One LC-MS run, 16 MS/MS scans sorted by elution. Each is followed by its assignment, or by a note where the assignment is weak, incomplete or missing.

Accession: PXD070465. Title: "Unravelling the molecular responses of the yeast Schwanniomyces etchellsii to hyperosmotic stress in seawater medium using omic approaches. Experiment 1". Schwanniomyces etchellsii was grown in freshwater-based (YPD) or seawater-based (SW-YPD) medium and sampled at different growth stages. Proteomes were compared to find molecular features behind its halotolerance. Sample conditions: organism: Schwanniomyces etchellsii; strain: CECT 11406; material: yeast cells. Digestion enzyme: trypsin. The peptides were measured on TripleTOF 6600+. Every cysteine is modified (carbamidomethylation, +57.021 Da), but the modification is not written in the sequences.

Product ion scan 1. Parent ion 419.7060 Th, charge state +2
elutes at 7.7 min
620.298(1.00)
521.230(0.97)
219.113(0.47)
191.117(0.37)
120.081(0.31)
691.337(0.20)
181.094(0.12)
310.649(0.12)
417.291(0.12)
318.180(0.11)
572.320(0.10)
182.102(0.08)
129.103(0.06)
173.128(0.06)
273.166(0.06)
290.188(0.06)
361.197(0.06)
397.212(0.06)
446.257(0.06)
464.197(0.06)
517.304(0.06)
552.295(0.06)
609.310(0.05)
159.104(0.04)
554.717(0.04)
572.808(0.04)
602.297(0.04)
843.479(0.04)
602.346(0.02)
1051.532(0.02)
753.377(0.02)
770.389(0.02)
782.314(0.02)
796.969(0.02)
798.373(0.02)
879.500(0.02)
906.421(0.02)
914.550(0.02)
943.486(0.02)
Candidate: FAVGSSDR
ID confidence: 0.90
Calculated monoisotopic mass: 837.3981 Da | Precursor mass error: -0.8 ppm
Interpreted peaks:
620.298(1.00) y6
521.230(0.97) y5
219.113(0.47) b2
191.117(0.37) a2
120.081(0.31) imm. F
691.337(0.20) y7
181.094(0.12) ?
310.649(0.12) y6++
417.291(0.12) ?
318.180(0.11) b3
572.320(0.10) ?
182.102(0.08) ?
129.103(0.06) ?
173.128(0.06) ?
273.166(0.06) ?
290.188(0.06) a3
361.197(0.06) ?
397.212(0.06) ?
446.257(0.06) ?
464.197(0.06) ?
517.304(0.06) ?
552.295(0.06) ?
609.310(0.05) ?
159.104(0.04) ?
554.717(0.04) ?
572.808(0.04) ?
602.297(0.04) ?
843.479(0.04) ?
602.346(0.02) ?
1051.532(0.02) ?
753.377(0.02) ?
770.389(0.02) ?
782.314(0.02) ?
796.969(0.02) ?
798.373(0.02) ?
879.500(0.02) ?
906.421(0.02) ?
914.550(0.02) ?
943.486(0.02) ?

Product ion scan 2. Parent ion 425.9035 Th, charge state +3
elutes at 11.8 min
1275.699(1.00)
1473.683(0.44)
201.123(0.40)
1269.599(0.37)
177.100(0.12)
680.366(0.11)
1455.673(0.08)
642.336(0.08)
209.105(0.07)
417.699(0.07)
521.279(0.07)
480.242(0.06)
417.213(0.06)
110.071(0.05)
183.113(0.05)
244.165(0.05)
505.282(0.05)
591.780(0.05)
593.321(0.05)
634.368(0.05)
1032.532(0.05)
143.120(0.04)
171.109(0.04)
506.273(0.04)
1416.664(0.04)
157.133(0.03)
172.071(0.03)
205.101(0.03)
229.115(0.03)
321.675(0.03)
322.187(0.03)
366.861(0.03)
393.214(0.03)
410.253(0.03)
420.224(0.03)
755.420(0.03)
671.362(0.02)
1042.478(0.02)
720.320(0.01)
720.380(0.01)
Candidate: HAIAQLHFNPK
ID confidence: 0.99
Calculated monoisotopic mass: 1274.6884 Da | Precursor mass error: +0.2 ppm
Interpreted peaks:
1275.699(1.00) precursor
1473.683(0.44) ?
201.123(0.40) ?
1269.599(0.37) ?
177.100(0.12) ?
680.366(0.11) ?
1455.673(0.08) ?
642.336(0.08) y5
209.105(0.07) b2
417.699(0.07) ?
521.279(0.07) b5
480.242(0.06) ?
417.213(0.06) ?
110.071(0.05) imm. H
183.113(0.05) ?
244.165(0.05) y2
505.282(0.05) y4
591.780(0.05) ?
593.321(0.05) ?
634.368(0.05) b6
1032.532(0.05) b9
143.120(0.04) ?
171.109(0.04) ?
506.273(0.04) ?
1416.664(0.04) ?
157.133(0.03) ?
172.071(0.03) ?
205.101(0.03) ?
229.115(0.03) ?
321.675(0.03) y5++
322.187(0.03) b3
366.861(0.03) ?
393.214(0.03) ?
410.253(0.03) ?
420.224(0.03) precursor-NH3+++
755.420(0.03) y6
671.362(0.02) ?
1042.478(0.02) ?
720.320(0.01) ?
720.380(0.01) ?

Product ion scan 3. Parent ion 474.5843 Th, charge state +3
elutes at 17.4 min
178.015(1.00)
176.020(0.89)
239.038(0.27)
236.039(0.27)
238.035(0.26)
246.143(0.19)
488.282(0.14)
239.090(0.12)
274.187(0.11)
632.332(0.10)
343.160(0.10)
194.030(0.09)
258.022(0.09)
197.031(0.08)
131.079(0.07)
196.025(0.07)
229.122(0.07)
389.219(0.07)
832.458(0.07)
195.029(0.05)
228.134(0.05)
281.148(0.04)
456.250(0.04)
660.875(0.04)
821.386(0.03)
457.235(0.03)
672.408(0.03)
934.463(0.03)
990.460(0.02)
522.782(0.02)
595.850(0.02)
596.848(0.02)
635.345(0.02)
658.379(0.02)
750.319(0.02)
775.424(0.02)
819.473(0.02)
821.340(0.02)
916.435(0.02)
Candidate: SASNDKFAIVDVR
ID confidence: 0.90
Calculated monoisotopic mass: 1420.7310 Da | Precursor mass error: +0.0 ppm
Interpreted peaks:
178.015(1.00) ?
176.020(0.89) ?
239.038(0.27) ?
236.039(0.27) ?
238.035(0.26) ?
246.143(0.19) ?
488.282(0.14) y4
239.090(0.12) ?
274.187(0.11) y2
632.332(0.10) y11++
343.160(0.10) ?
194.030(0.09) ?
258.022(0.09) ?
197.031(0.08) ?
131.079(0.07) ?
196.025(0.07) ?
229.122(0.07) ?
389.219(0.07) y3
832.458(0.07) ?
195.029(0.05) ?
228.134(0.05) ?
281.148(0.04) ?
456.250(0.04) ?
660.875(0.04) ?
821.386(0.03) b8
457.235(0.03) ?
672.408(0.03) y6
934.463(0.03) b9
990.460(0.02) ?
522.782(0.02) ?
595.850(0.02) ?
596.848(0.02) ?
635.345(0.02) ?
658.379(0.02) ?
750.319(0.02) ?
775.424(0.02) ?
819.473(0.02) y7
821.340(0.02) ?
916.435(0.02) b9-H2O

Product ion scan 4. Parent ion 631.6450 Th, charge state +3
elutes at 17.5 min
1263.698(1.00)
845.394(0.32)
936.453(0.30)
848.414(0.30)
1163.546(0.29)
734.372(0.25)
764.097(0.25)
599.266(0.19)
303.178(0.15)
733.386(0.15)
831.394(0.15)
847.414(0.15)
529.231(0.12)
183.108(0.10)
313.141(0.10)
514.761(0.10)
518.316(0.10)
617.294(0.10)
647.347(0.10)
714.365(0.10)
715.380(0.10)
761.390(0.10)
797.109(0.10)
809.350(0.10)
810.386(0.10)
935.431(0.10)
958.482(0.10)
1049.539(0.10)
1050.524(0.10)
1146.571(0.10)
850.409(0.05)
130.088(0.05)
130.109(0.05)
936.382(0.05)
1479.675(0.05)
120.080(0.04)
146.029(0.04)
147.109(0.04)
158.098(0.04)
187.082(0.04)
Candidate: TAGTTNAIDLSDSETIQR
ID confidence: 0.90
Calculated monoisotopic mass: 1891.9123 Da | Precursor mass error: +0.5 ppm
Interpreted peaks:
1263.698(1.00) ?
845.394(0.32) b9
936.453(0.30) ?
848.414(0.30) y7
1163.546(0.29) y10
734.372(0.25) ?
764.097(0.25) ?
599.266(0.19) ?
303.178(0.15) y2
733.386(0.15) y6
831.394(0.15) y7-NH3
847.414(0.15) ?
529.231(0.12) b6-NH3
183.108(0.10) ?
313.141(0.10) ?
514.761(0.10) ?
518.316(0.10) ?
617.294(0.10) b7
647.347(0.10) ?
714.365(0.10) ?
715.380(0.10) y6-H2O
761.390(0.10) ?
797.109(0.10) ?
809.350(0.10) ?
810.386(0.10) ?
935.431(0.10) y8
958.482(0.10) b10
1049.539(0.10) ?
1050.524(0.10) ?
1146.571(0.10) ?
850.409(0.05) ?
130.088(0.05) ?
130.109(0.05) ?
936.382(0.05) ?
1479.675(0.05) ?
120.080(0.04) ?
146.029(0.04) ?
147.109(0.04) ?
158.098(0.04) ?
187.082(0.04) ?

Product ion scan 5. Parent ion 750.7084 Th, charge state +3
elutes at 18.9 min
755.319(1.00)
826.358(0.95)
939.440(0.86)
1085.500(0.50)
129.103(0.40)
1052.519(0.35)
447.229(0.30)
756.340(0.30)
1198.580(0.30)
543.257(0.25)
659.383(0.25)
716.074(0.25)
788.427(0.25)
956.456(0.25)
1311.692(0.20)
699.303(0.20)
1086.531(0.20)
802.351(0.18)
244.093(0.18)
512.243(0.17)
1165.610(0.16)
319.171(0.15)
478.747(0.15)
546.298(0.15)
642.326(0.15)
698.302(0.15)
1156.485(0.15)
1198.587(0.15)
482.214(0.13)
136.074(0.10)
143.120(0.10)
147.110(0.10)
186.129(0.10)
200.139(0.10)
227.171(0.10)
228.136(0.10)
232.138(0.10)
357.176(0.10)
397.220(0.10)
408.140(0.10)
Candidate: NLKPCQTNEIILAGGEDYSK
ID confidence: 0.90
Calculated monoisotopic mass: 2249.0998 Da | Precursor mass error: +1.6 ppm
Interpreted peaks:
755.319(1.00) y7
826.358(0.95) y8
939.440(0.86) y9
1085.500(0.50) b9
129.103(0.40) y1-H2O
1052.519(0.35) y10
447.229(0.30) ?
756.340(0.30) ?
1198.580(0.30) ?
543.257(0.25) b9++
659.383(0.25) ?
716.074(0.25) ?
788.427(0.25) ?
956.456(0.25) b8
1311.692(0.20) b11
699.303(0.20) ?
1086.531(0.20) ?
802.351(0.18) ?
244.093(0.18) internal NE
512.243(0.17) y4
1165.610(0.16) y11
319.171(0.15) ?
478.747(0.15) ?
546.298(0.15) ?
642.326(0.15) ?
698.302(0.15) y6
1156.485(0.15) ?
1198.587(0.15) b10
482.214(0.13) ?
136.074(0.10) imm. Y
143.120(0.10) ?
147.110(0.10) ?
186.129(0.10) ?
200.139(0.10) a2
227.171(0.10) ?
228.136(0.10) b2
232.138(0.10) ?
357.176(0.10) internal NEI
397.220(0.10) ?
408.140(0.10) internal EDY

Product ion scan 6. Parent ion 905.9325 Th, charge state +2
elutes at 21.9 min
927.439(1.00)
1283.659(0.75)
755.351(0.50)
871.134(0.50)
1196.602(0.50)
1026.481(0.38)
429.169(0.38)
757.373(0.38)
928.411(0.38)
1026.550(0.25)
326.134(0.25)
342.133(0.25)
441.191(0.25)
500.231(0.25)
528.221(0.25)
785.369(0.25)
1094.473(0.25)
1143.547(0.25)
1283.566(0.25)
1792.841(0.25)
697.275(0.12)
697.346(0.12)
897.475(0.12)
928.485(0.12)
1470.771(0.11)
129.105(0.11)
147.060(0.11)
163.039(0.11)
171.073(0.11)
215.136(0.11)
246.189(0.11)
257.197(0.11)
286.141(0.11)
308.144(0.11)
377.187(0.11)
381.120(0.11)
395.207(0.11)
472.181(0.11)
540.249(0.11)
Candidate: SPEDVSGLVTASCLM[Oxidation]TK
ID confidence: 0.90
Calculated monoisotopic mass: 1809.8489 Da | Precursor mass error: +0.9 ppm
Interpreted peaks:
927.439(1.00) y8
1283.659(0.75) y12
755.351(0.50) y6
871.134(0.50) ?
1196.602(0.50) y11
1026.481(0.38) y9
429.169(0.38) b4
757.373(0.38) a8
928.411(0.38) ?
1026.550(0.25) ?
326.134(0.25) ?
342.133(0.25) internal PED
441.191(0.25) ?
500.231(0.25) ?
528.221(0.25) b5
785.369(0.25) b8
1094.473(0.25) ?
1143.547(0.25) b12
1283.566(0.25) ?
1792.841(0.25) ?
697.275(0.12) ?
697.346(0.12) ?
897.475(0.12) ?
928.485(0.12) ?
1470.771(0.11) ?
129.105(0.11) ?
147.060(0.11) ?
163.039(0.11) ?
171.073(0.11) ?
215.136(0.11) ?
246.189(0.11) ?
257.197(0.11) ?
286.141(0.11) a3
308.144(0.11) ?
377.187(0.11) y3-H2O
381.120(0.11) ?
395.207(0.11) ?
472.181(0.11) ?
540.249(0.11) ?

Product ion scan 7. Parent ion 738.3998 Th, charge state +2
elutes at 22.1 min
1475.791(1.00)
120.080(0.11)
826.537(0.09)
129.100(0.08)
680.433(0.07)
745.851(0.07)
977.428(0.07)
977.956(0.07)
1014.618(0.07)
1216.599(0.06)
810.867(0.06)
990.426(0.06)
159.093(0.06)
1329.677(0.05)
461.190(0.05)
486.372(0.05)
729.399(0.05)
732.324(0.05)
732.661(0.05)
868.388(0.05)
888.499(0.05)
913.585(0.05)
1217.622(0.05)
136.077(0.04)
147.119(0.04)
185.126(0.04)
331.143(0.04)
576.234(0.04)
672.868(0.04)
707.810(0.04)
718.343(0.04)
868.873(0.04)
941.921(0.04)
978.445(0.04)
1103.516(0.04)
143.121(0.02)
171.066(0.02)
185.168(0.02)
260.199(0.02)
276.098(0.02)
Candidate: MSGWTSPKDIILK
ID confidence: 0.99
Calculated monoisotopic mass: 1474.7854 Da | Precursor mass error: -0.2 ppm
Interpreted peaks:
1475.791(1.00) precursor
120.080(0.11) ?
826.537(0.09) y7
129.100(0.08) y1-H2O
680.433(0.07) internal PKDIIL
745.851(0.07) ?
977.428(0.07) ?
977.956(0.07) ?
1014.618(0.07) y9
1216.599(0.06) b11
810.867(0.06) ?
990.426(0.06) b9
159.093(0.06) imm. W
1329.677(0.05) b12
461.190(0.05) ?
486.372(0.05) y4
729.399(0.05) precursor-H2O++
732.324(0.05) ?
732.661(0.05) ?
868.388(0.05) ?
888.499(0.05) ?
913.585(0.05) y8
1217.622(0.05) ?
136.077(0.04) ?
147.119(0.04) ?
185.126(0.04) ?
331.143(0.04) ?
576.234(0.04) ?
672.868(0.04) y12++
707.810(0.04) ?
718.343(0.04) ?
868.873(0.04) ?
941.921(0.04) ?
978.445(0.04) ?
1103.516(0.04) b10
143.121(0.02) ?
171.066(0.02) ?
185.168(0.02) ?
260.199(0.02) y2
276.098(0.02) b3

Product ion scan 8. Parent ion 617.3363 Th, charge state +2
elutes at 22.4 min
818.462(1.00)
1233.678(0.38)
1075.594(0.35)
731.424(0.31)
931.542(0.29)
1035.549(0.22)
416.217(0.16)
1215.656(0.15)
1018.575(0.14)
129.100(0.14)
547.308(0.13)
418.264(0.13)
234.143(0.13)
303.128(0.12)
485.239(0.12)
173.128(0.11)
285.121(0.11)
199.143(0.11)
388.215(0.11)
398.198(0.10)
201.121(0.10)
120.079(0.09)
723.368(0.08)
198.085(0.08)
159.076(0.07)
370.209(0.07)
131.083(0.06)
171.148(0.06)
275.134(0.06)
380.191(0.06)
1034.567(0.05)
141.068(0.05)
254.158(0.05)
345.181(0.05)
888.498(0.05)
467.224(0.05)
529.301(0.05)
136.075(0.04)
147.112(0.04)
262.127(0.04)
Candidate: ASGSLSLAEALSK
ID confidence: 0.99
Calculated monoisotopic mass: 1232.6612 Da | Precursor mass error: -2.6 ppm
Interpreted peaks:
818.462(1.00) y8
1233.678(0.38) ?
1075.594(0.35) y11
731.424(0.31) y7
931.542(0.29) y9
1035.549(0.22) ?
416.217(0.16) b5
1215.656(0.15) ?
1018.575(0.14) y10
129.100(0.14) y1-H2O
547.308(0.13) y5
418.264(0.13) y4
234.143(0.13) y2
303.128(0.12) b4
485.239(0.12) b6-H2O
173.128(0.11) internal SL-CO
285.121(0.11) b4-H2O
199.143(0.11) ?
388.215(0.11) a5
398.198(0.10) b5-H2O
201.121(0.10) internal SL
120.079(0.09) ?
723.368(0.08) ?
198.085(0.08) b3-H2O
159.076(0.07) b2
370.209(0.07) ?
131.083(0.06) a2
171.148(0.06) ?
275.134(0.06) a4
380.191(0.06) ?
1034.567(0.05) ?
141.068(0.05) ?
254.158(0.05) ?
345.181(0.05) ?
888.498(0.05) ?
467.224(0.05) ?
529.301(0.05) y5-H2O
136.075(0.04) ?
147.112(0.04) y1
262.127(0.04) ?

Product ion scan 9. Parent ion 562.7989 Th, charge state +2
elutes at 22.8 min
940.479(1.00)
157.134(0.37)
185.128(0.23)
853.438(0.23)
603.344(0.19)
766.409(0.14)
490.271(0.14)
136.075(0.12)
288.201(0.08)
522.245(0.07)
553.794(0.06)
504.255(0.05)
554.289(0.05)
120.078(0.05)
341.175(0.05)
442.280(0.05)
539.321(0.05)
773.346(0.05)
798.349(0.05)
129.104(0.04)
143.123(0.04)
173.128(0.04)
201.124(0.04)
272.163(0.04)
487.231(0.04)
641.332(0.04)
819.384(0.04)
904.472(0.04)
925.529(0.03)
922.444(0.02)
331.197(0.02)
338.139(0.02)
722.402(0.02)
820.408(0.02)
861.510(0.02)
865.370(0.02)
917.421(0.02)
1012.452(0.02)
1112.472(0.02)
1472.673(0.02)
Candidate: AISSYLSDIR
ID confidence: 0.99
Calculated monoisotopic mass: 1123.5873 Da | Precursor mass error: -3.6 ppm
Interpreted peaks:
940.479(1.00) y8
157.134(0.37) a2
185.128(0.23) b2
853.438(0.23) y7
603.344(0.19) y5
766.409(0.14) y6
490.271(0.14) y4
136.075(0.12) imm. Y
288.201(0.08) y2
522.245(0.07) ?
553.794(0.06) precursor-H2O++
504.255(0.05) b5-H2O
554.289(0.05) precursor-NH3++
120.078(0.05) ?
341.175(0.05) b4-H2O
442.280(0.05) ?
539.321(0.05) ?
773.346(0.05) ?
798.349(0.05) ?
129.104(0.04) ?
143.123(0.04) ?
173.128(0.04) internal IS-CO
201.124(0.04) internal IS
272.163(0.04) b3
487.231(0.04) ?
641.332(0.04) ?
819.384(0.04) b8-H2O
904.472(0.04) ?
925.529(0.03) ?
922.444(0.02) ?
331.197(0.02) ?
338.139(0.02) ?
722.402(0.02) ?
820.408(0.02) ?
861.510(0.02) ?
865.370(0.02) ?
917.421(0.02) ?
1012.452(0.02) ?
1112.472(0.02) ?
1472.673(0.02) ?

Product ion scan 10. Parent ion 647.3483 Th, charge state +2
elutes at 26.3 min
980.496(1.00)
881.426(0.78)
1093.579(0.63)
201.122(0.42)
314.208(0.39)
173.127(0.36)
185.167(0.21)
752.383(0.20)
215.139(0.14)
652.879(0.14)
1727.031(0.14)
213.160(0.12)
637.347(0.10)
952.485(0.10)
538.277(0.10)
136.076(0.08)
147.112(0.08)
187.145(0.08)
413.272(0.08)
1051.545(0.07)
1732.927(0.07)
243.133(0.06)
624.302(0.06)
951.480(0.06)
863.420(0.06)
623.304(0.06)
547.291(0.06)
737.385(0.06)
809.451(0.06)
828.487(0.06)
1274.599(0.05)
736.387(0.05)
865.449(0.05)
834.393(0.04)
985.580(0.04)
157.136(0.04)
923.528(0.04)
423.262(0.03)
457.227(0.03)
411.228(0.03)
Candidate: SLIVEDVDYLK
ID confidence: 0.99
Calculated monoisotopic mass: 1292.6864 Da | Precursor mass error: -3.3 ppm
Interpreted peaks:
980.496(1.00) y8
881.426(0.78) y7
1093.579(0.63) y9
201.122(0.42) b2
314.208(0.39) b3
173.127(0.36) a2
185.167(0.21) internal IV-CO
752.383(0.20) y6
215.139(0.14) ?
652.879(0.14) ?
1727.031(0.14) ?
213.160(0.12) internal IV
637.347(0.10) y5
952.485(0.10) ?
538.277(0.10) y4
136.076(0.08) imm. Y
147.112(0.08) y1
187.145(0.08) ?
413.272(0.08) b4
1051.545(0.07) ?
1732.927(0.07) ?
243.133(0.06) ?
624.302(0.06) ?
951.480(0.06) ?
863.420(0.06) y7-H2O
623.304(0.06) ?
547.291(0.06) y9++
737.385(0.06) ?
809.451(0.06) ?
828.487(0.06) ?
1274.599(0.05) ?
736.387(0.05) ?
865.449(0.05) ?
834.393(0.04) ?
985.580(0.04) ?
157.136(0.04) ?
923.528(0.04) ?
423.262(0.03) y3
457.227(0.03) internal IVED
411.228(0.03) ?

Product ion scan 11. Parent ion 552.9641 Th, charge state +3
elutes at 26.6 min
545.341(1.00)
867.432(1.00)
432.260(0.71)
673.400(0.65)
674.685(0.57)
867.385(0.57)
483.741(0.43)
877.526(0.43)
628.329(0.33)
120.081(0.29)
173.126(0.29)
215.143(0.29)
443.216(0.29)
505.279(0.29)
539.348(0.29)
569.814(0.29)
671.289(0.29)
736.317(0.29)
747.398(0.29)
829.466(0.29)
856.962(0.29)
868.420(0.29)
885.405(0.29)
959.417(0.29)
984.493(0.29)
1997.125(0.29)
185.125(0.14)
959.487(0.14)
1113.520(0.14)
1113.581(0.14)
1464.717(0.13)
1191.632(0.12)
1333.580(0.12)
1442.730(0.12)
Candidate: LPSDEELTVQLASVR
ID confidence: 0.90
Calculated monoisotopic mass: 1655.8730 Da | Precursor mass error: -1.5 ppm
Interpreted peaks:
545.341(1.00) y5
867.432(1.00) ?
432.260(0.71) y4
673.400(0.65) y6
674.685(0.57) ?
867.385(0.57) ?
483.741(0.43) ?
877.526(0.43) ?
628.329(0.33) ?
120.081(0.29) ?
173.126(0.29) ?
215.143(0.29) ?
443.216(0.29) ?
505.279(0.29) ?
539.348(0.29) ?
569.814(0.29) ?
671.289(0.29) b6
736.317(0.29) ?
747.398(0.29) ?
829.466(0.29) ?
856.962(0.29) ?
868.420(0.29) ?
885.405(0.29) ?
959.417(0.29) ?
984.493(0.29) b9
1997.125(0.29) ?
185.125(0.14) ?
959.487(0.14) ?
1113.520(0.14) ?
1113.581(0.14) ?
1464.717(0.13) ?
1191.632(0.12) ?
1333.580(0.12) ?
1442.730(0.12) ?

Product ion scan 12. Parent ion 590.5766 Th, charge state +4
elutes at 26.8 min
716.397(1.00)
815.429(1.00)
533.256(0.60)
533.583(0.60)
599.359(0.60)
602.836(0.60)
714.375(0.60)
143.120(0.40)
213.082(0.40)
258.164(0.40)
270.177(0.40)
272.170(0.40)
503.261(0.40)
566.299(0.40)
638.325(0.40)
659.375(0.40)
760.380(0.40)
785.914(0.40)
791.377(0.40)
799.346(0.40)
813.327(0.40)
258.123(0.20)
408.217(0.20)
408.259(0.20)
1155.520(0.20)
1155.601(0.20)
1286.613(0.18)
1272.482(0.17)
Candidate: DRPPLPGRPFAINITDPDVIR
ID confidence: 0.90
Calculated monoisotopic mass: 2358.2808 Da | Precursor mass error: -1.5 ppm
Interpreted peaks:
716.397(1.00) b13++
815.429(1.00) y7
533.256(0.60) ?
533.583(0.60) ?
599.359(0.60) y5
602.836(0.60) b11++
714.375(0.60) y6
143.120(0.40) ?
213.082(0.40) ?
258.164(0.40) ?
270.177(0.40) ?
272.170(0.40) ?
503.261(0.40) ?
566.299(0.40) ?
638.325(0.40) ?
659.375(0.40) b12++
760.380(0.40) ?
785.914(0.40) ?
791.377(0.40) ?
799.346(0.40) ?
813.327(0.40) ?
258.123(0.20) ?
408.217(0.20) y7++
408.259(0.20) ?
1155.520(0.20) ?
1155.601(0.20) ?
1286.613(0.18) ?
1272.482(0.17) ?

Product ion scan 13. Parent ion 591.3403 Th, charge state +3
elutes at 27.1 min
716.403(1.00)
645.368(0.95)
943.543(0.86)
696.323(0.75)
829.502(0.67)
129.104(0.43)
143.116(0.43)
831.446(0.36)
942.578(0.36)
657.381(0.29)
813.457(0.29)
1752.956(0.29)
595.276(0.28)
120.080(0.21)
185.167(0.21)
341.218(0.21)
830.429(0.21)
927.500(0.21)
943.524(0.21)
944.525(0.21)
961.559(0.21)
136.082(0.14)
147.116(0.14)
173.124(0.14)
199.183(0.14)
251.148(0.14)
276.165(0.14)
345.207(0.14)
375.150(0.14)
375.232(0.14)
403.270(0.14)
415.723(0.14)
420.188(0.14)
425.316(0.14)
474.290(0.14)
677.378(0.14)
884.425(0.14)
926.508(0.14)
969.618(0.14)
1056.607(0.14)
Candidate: SKFPELQIIAGNVVTR
ID confidence: 0.90
Calculated monoisotopic mass: 1770.9992 Da | Precursor mass error: -0.1 ppm
Interpreted peaks:
716.403(1.00) y7
645.368(0.95) y6
943.543(0.86) ?
696.323(0.75) ?
829.502(0.67) y8
129.104(0.43) ?
143.116(0.43) ?
831.446(0.36) ?
942.578(0.36) y9
657.381(0.29) ?
813.457(0.29) ?
1752.956(0.29) ?
595.276(0.28) ?
120.080(0.21) imm. F
185.167(0.21) ?
341.218(0.21) ?
830.429(0.21) b7
927.500(0.21) ?
943.524(0.21) b8
944.525(0.21) b8 M+1
961.559(0.21) ?
136.082(0.14) ?
147.116(0.14) ?
173.124(0.14) ?
199.183(0.14) ?
251.148(0.14) ?
276.165(0.14) y2
345.207(0.14) ?
375.150(0.14) ?
375.232(0.14) y3
403.270(0.14) ?
415.723(0.14) b7++
420.188(0.14) ?
425.316(0.14) ?
474.290(0.14) ?
677.378(0.14) ?
884.425(0.14) ?
926.508(0.14) b8-NH3
969.618(0.14) ?
1056.607(0.14) b9

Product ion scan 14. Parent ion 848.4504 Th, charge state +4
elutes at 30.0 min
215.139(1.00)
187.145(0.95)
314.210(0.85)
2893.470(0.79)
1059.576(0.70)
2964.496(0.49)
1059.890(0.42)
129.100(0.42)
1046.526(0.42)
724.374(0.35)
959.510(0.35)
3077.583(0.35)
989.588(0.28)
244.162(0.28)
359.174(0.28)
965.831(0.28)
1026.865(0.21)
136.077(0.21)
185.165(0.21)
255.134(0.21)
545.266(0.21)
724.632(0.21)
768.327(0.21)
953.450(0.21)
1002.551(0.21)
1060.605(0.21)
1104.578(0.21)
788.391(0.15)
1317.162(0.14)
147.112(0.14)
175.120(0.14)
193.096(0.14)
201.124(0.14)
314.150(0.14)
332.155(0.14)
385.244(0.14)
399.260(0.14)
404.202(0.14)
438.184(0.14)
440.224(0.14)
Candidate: TLVIAPYYTTHEQLSEEEKVASGVTKDLIR
ID confidence: 0.60
Interpreted peaks:
215.139(1.00) b2
187.145(0.95) a2
314.210(0.85) b3
2893.470(0.79) y25
1059.576(0.70) ?
2964.496(0.49) y26
1059.890(0.42) ?
129.100(0.42) ?
1046.526(0.42) ?
724.374(0.35) ?
959.510(0.35) ?
3077.583(0.35) y27
989.588(0.28) ?
244.162(0.28) ?
359.174(0.28) ?
965.831(0.28) ?
1026.865(0.21) ?
136.077(0.21) imm. Y
185.165(0.21) ?
255.134(0.21) ?
545.266(0.21) ?
724.632(0.21) ?
768.327(0.21) ?
953.450(0.21) ?
1002.551(0.21) ?
1060.605(0.21) ?
1104.578(0.21) ?
788.391(0.15) ?
1317.162(0.14) y23++
147.112(0.14) ?
175.120(0.14) y1
193.096(0.14) ?
201.124(0.14) ?
314.150(0.14) ?
332.155(0.14) ?
385.244(0.14) ?
399.260(0.14) ?
404.202(0.14) ?
438.184(0.14) ?
440.224(0.14) ?

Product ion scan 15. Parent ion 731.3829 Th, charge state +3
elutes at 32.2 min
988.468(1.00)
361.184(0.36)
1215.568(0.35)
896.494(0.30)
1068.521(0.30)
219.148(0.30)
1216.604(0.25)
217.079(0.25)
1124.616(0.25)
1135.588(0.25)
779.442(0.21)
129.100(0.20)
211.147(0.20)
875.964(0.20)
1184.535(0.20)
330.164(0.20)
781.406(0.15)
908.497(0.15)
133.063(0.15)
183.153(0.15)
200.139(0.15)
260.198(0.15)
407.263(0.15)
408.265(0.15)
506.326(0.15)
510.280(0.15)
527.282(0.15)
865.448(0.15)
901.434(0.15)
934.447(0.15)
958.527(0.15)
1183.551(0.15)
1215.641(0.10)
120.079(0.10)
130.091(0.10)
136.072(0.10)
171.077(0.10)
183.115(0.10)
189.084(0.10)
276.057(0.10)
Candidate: SELLKPIDLDCECLVFIK
ID confidence: 0.99
Calculated monoisotopic mass: 2191.1269 Da | Precursor mass error: +0.0 ppm
Interpreted peaks:
988.468(1.00) ?
361.184(0.36) ?
1215.568(0.35) ?
896.494(0.30) b8
1068.521(0.30) y8
219.148(0.30) ?
1216.604(0.25) ?
217.079(0.25) b2
1124.616(0.25) b10
1135.588(0.25) ?
779.442(0.21) y6
129.100(0.20) y1-H2O
211.147(0.20) ?
875.964(0.20) ?
1184.535(0.20) ?
330.164(0.20) b3
781.406(0.15) ?
908.497(0.15) y7
133.063(0.15) ?
183.153(0.15) ?
200.139(0.15) ?
260.198(0.15) y2
407.263(0.15) y3
408.265(0.15) ?
506.326(0.15) y4
510.280(0.15) ?
527.282(0.15) ?
865.448(0.15) ?
901.434(0.15) ?
934.447(0.15) ?
958.527(0.15) ?
1183.551(0.15) y9
1215.641(0.10) ?
120.079(0.10) imm. F
130.091(0.10) ?
136.072(0.10) ?
171.077(0.10) ?
183.115(0.10) ?
189.084(0.10) a2
276.057(0.10) ?

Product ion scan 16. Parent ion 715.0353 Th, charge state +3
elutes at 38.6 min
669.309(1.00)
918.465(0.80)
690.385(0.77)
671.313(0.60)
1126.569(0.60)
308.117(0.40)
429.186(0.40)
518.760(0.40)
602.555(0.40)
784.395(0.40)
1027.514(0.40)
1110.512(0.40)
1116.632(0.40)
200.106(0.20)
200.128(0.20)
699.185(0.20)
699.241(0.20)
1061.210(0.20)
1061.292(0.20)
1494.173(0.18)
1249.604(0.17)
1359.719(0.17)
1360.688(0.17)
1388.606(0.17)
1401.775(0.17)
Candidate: YLKADVPMVVENIIEAHMA
ID confidence: 0.90
Calculated monoisotopic mass: 2142.0853 Da | Precursor mass error: -0.6 ppm
Interpreted peaks:
669.309(1.00) ?
918.465(0.80) b8
690.385(0.77) b6
671.313(0.60) y6
1126.569(0.60) y10
308.117(0.40) ?
429.186(0.40) y4
518.760(0.40) ?
602.555(0.40) ?
784.395(0.40) y7
1027.514(0.40) b18++
1110.512(0.40) ?
1116.632(0.40) b10
200.106(0.20) ?
200.128(0.20) ?
699.185(0.20) ?
699.241(0.20) ?
1061.210(0.20) ?
1061.292(0.20) ?
1494.173(0.18) ?
1249.604(0.17) ?
1359.719(0.17) b12
1360.688(0.17) ?
1388.606(0.17) ?
1401.775(0.17) ?